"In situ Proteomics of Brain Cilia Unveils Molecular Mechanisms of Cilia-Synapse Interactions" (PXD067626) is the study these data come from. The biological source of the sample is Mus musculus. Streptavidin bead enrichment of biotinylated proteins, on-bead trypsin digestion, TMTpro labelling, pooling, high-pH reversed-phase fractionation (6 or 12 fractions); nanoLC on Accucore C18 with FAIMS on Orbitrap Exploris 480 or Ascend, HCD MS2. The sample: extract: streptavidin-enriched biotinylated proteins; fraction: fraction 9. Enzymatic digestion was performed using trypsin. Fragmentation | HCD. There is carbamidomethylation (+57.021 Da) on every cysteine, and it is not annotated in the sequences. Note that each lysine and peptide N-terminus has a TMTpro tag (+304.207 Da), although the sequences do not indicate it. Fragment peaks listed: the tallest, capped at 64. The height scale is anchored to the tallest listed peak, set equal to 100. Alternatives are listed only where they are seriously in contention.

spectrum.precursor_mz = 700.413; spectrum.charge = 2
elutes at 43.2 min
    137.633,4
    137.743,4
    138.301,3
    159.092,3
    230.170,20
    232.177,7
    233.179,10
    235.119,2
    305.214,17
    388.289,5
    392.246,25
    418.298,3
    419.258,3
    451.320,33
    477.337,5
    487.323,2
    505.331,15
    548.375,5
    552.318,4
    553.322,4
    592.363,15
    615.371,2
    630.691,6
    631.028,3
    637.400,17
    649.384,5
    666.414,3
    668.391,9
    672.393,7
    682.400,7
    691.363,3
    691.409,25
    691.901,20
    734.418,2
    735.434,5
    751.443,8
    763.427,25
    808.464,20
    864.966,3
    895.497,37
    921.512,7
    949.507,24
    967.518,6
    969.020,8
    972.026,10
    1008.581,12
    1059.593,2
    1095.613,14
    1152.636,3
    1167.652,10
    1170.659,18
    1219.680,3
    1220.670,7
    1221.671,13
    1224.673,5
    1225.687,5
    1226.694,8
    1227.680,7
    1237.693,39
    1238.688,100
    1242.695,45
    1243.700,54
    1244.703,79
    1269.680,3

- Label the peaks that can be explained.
  451.320 y1, 637.400 y2, 751.443 y3, 808.464 y4, 895.497 y5, 1008.581 y6, 392.246 b1, 505.331 b2, 592.363 b3, 649.384 b4, 763.427 b5, 949.507 b6, 734.418 y3-NH3, 487.323 b2-H2O, 477.337 a2, 735.434 a5, 921.512 a6, 691.409 precursor-H2O++, 691.901 precursor-NH3++, 159.092 imm(W), 305.214 cleaved tag

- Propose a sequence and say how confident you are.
  SISGNWK
Certainty: almost certain, 99%
Could also be: none

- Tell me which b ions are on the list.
  b1, b2, b3, b4, b5 and b6.

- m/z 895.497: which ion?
  m/z 895.497 = y5; the last 5 residues (SGNWK), charge 1+.

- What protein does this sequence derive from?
  Synapsin-2 (Syn2, Q64332), residues 331 to 337; it is shared, with other genes numbering 1.